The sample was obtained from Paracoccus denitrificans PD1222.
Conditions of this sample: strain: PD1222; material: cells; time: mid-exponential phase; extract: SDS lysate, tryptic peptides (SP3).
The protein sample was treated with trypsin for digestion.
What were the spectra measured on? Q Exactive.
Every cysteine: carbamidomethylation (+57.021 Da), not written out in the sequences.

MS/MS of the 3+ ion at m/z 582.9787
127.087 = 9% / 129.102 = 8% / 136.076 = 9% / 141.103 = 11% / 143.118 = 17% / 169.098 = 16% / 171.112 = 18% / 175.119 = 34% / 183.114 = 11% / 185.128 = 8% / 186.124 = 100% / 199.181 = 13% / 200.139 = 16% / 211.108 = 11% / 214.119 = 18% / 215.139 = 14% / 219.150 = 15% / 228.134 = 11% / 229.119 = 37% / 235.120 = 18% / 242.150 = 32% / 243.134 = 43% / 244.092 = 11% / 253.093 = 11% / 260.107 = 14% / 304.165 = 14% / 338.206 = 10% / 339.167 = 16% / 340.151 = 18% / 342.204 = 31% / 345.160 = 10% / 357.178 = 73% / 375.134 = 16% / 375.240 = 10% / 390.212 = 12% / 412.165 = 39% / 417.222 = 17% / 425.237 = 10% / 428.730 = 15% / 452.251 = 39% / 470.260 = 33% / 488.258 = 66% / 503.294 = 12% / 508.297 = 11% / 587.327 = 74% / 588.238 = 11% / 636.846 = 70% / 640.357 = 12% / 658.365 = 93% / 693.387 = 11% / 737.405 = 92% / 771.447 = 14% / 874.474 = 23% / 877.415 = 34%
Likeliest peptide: VFGVMVEDVIAVAQNR - 0.99
PTMs: none
Formula: C77H127N21O23S
Monoisotopic mass: 1745.9134 Da
Cleavages seen: 8 of 15
Species: Paracoccus denitrificans
Measured neutral mass: 1745.914 Da
Order not fixed by the main ion series: V1-G3, V4-D8, Q14-N15
Matched peaks: 175.119 y1, 417.222 y3, 488.258 y4, 587.327 y5, 658.365 y6, 771.447 y7, 304.165 b3, 877.415 b8, 219.150 a2, 242.150 internal AVA
Probable co-eluting peptide: NVMQDLELLGLLDHPHISAGR (4+, m/z 582.81): 214.119 b2, 345.160 b3, 390.212 y4, 503.294 y5, 640.357 y6, 737.405 y7